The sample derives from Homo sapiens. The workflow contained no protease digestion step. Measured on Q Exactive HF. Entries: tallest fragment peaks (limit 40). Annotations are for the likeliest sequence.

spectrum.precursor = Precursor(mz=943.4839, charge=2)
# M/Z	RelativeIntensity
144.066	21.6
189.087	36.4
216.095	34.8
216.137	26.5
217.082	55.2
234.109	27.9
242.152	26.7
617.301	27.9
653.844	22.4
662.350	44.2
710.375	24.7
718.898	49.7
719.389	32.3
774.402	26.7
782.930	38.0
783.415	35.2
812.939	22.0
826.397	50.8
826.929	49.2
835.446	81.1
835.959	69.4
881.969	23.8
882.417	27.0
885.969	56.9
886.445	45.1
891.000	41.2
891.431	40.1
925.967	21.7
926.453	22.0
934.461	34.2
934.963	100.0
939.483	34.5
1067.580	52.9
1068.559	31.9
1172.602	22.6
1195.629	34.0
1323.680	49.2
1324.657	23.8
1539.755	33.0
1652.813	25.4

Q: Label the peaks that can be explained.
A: 234.11: y2 | 835.45: y14++ | 885.97: y15++ | 217.08: b2 | 826.40: b7 | 939.48: b8 | 1067.58: b9 | 1195.63: b10 | 1323.68: b11 | 662.35: b11++ | 1539.76: b13 | 826.93: b14++ | 216.10: y2-H2O | 653.84: b11-NH3++ | 881.97: b15-H2O++ | 189.09: a2 | 934.46: prec-H2O++ | 934.96: prec-NH3++

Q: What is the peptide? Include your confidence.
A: {"DTPENLRLKQQSELQS": 0.99}

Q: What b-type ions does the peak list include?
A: b2, b7, b8, b9, b10, b11, b13 and b14.